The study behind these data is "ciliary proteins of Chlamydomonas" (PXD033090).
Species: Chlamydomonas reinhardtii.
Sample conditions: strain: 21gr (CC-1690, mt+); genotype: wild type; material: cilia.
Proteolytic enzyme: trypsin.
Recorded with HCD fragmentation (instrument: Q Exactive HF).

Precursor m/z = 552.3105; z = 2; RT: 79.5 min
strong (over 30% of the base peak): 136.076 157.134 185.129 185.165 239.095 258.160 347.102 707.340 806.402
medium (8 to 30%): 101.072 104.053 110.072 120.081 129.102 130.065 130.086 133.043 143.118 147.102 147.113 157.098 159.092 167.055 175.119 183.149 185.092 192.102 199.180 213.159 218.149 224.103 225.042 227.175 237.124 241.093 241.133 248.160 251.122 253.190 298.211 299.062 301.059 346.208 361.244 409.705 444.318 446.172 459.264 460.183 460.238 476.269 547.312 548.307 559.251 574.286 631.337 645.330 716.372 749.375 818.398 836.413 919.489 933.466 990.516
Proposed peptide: LAIVC[Carbamidomethyl]ADLTK [99%]
Monoisotopic mass: 1102.6056 Da; Intensity explained: 42%; From protein: Nephrocystin 3-like N-terminal domain-containing protein (CHLRE_13g563700v5, A0A2K3CZ61); Measured neutral mass: 1102.606 Da; Order not fixed by the main ion series: none
Marked peaks:
129.102: y1-H2O
130.086: y1-NH3
133.043: immonium C(cam)
147.113: y1
157.134: a2
185.129: b2
248.160: y2
298.211: b3
347.102: internal-C[Carbamidomethyl]AD
361.244: y3
446.172: internal-VC[Carbamidomethyl]AD
460.183: internal-C[Carbamidomethyl]ADL
476.269: y4
547.312: y5
707.340: y6
806.402: y7
919.489: y8
990.516: y9